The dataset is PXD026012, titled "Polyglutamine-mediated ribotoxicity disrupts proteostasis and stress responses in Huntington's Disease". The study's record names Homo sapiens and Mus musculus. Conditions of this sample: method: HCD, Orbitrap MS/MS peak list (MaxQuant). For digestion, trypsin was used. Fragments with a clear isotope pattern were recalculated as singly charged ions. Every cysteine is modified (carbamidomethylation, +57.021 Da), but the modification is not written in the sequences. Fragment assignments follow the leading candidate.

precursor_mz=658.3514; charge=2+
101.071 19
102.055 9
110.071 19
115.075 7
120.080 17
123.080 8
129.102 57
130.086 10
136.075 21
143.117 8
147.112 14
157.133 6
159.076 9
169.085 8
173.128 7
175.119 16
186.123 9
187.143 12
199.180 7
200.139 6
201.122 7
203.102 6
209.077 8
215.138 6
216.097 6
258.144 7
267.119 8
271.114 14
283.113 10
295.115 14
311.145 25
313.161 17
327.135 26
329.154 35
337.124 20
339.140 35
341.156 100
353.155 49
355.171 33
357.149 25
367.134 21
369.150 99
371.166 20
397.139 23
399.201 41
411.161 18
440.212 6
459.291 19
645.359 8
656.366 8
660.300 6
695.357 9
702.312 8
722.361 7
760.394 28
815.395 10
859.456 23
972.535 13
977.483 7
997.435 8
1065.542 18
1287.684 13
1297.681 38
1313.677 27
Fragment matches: 175.119 y1 +R, 645.359 y5, 760.394 y6 +D, 859.456 y7 +V, 972.535 y8 +L, 216.097 b2 +QS, 327.135 b3-NH3, 440.212 b4-NH3, 101.071 a1
Top hit: QSQLVDTLQQR, fairly high
Modifications: none
Molecular formula: C54H94N18O20
Share of listed intensity explained: 12%
Backbone bonds with an ion: 6 of 10
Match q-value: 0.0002
Order not shown by the fragments: Q1-S2, T7-Q10